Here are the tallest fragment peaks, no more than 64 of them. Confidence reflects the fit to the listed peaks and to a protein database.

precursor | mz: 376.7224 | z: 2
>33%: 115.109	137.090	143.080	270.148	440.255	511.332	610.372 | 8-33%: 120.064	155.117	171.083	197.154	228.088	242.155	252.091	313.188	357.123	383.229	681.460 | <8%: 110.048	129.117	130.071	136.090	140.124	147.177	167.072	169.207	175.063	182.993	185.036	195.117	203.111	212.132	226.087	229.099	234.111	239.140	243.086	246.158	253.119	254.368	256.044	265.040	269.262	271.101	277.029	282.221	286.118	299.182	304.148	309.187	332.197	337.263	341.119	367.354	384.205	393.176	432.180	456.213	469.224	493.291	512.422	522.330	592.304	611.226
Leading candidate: AAVAGLDK(+8.01) [99%]
PTMs: a heavy SILAC label on K8
Formula: C26[13C]6H57N7[15N]2O11
Calculated monoisotopic mass: 751.4320 Da
Backbone bonds with an ion: 5 of 7
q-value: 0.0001
Protein: Trifunctional purine biosynthetic protein adenosine-3 (GART, P22102)
Peak assignments: 143.080 b(2), 242.155 b(3), 253.119 y(2)-NH3, 270.148 y(2), 313.188 b(4), 332.197 y(7)-H2O^2+, 383.229 y(3), 440.255 y(4), 493.291 y(5)-H2O, 610.372 y(6)

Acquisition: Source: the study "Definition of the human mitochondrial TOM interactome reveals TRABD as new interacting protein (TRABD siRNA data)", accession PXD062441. Species sampled: Homo sapiens. Recorded for this sample: strain: HEK293 Flp-In T-REx; material: whole cell lysate; medium: SILAC DMEM high glucose with 10% dialyzed FBS; time: 72 h after siRNA transfection; silac mix: TRABD siRNA versus non-targeting siRNA. The digestion used trypsin. Which instrument and fragmentation? Orbitrap Ascend and HCD.